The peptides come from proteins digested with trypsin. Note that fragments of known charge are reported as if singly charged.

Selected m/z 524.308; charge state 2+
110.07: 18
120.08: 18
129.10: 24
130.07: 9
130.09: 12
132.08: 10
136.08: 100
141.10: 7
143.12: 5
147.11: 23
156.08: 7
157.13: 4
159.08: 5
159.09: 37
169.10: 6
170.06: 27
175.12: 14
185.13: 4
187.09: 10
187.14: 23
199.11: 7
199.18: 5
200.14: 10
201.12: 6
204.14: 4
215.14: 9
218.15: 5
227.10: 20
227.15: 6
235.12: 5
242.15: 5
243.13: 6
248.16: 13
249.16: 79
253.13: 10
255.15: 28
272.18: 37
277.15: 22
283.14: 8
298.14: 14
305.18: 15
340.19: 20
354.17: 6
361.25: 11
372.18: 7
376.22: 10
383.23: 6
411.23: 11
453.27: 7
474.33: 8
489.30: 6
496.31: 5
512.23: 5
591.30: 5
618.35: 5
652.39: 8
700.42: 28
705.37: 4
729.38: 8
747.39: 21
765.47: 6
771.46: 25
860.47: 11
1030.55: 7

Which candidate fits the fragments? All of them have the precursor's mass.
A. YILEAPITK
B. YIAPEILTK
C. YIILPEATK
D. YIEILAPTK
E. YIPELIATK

Candidate B: YIAPEILTK. Totals of matched b and y ions: 5 for A, 7 for B, 4 for C, 4 for D and 4 for E.

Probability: 0.99
Assigned peaks:
- y(1), 147.11
- y(2), 248.16
- y(3), 361.25
- y(4), 474.33
- y(6), 700.42
- y(7), 771.46
- b(2), 277.15
- y(1)-H2O, 129.10
- y(1)-NH3, 130.09
- a(2), 249.16
- internal-APE, 298.14
- internal-PEI, 340.19
- internal-IAPE, 411.23
- internal-PEIL, 453.27
- imm(Y), 136.08